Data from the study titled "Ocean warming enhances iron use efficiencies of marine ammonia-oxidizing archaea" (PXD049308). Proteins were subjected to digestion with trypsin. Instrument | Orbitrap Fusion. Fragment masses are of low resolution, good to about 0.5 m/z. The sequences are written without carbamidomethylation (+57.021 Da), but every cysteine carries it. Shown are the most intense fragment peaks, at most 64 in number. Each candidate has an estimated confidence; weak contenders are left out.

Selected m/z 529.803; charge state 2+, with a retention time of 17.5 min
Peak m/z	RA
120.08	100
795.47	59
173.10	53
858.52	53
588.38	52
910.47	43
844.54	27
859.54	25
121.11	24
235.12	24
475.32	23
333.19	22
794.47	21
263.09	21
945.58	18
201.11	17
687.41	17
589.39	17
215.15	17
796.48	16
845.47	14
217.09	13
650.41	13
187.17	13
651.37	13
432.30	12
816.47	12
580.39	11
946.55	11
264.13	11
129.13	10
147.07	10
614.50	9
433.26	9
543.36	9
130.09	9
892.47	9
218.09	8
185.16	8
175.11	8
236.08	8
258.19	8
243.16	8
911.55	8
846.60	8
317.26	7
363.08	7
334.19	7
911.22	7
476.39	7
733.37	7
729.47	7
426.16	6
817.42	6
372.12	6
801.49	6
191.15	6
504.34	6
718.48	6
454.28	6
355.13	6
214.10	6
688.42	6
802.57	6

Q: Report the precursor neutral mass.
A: 1057.591 Da, i.e. (m/z − 1.00728) × 2.

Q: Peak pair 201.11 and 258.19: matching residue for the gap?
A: Gap 57.08: glycine (G), residue mass 57.02.

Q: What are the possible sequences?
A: SLGNVLTAQR
Estimated confidence: firm

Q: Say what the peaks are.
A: 173.10 (a(2)), 175.11 (y(1)), 201.11 (b(2)), 258.19 (b(3)), 355.13 (b(4)-NH3), 372.12 (b(4)), 454.28 (b(5)-NH3), 475.32 (y(4)), 476.39 (y(4) iso1), 588.38 (y(5)), 589.39 (y(5) iso1), 687.41 (y(6)), 688.42 (y(6) iso1), 801.49 (y(7)), 858.52 (y(8)), 859.54 (y(8) iso1)